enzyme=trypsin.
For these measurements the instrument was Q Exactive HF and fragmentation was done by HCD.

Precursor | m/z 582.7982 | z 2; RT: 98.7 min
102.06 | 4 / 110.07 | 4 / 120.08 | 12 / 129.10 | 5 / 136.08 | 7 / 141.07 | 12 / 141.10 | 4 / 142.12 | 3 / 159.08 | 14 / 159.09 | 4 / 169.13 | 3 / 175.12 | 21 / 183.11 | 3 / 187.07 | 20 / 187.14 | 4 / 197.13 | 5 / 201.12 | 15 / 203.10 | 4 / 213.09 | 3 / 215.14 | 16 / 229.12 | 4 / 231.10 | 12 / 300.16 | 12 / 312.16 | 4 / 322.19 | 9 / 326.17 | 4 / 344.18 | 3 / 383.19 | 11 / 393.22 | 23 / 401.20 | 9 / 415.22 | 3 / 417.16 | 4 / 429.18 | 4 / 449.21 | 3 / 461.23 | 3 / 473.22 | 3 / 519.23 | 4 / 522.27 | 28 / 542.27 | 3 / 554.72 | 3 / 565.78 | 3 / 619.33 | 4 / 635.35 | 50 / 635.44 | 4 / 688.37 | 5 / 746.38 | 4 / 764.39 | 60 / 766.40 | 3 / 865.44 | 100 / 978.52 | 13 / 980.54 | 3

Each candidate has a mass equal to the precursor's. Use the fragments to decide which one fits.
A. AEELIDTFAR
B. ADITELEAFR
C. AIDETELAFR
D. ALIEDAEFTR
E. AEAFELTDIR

Final answer: B, ADITELEAFR. Match counts for b and y ions: 2 for A, 11 for B, 6 for C, 2 for D and 1 for E.

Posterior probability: 99%
Marked peaks: imm E = 102.06 | imm F = 120.08 | a2 = 159.08 | y1 = 175.12 | b2 = 187.07 | int IT-CO = 187.14 | int IT-H2O = 197.13 | int DI-CO = 201.12 | int TE-CO = 203.10 | int TE-H2O = 213.09 | int IT = 215.14 | int DI = 229.12 | int TE = 231.10 | b3 = 300.16 | y2 = 322.19 | int ITE-H2O = 326.17 | int ITE = 344.18 | b4-H2O = 383.19 | y3 = 393.22 | b4 = 401.20 | int TELE = 473.22 | y4 = 522.27 | y5 = 635.35 | y6-H2O = 746.38 | y6 = 764.39 | y7 = 865.44 | y8 = 978.52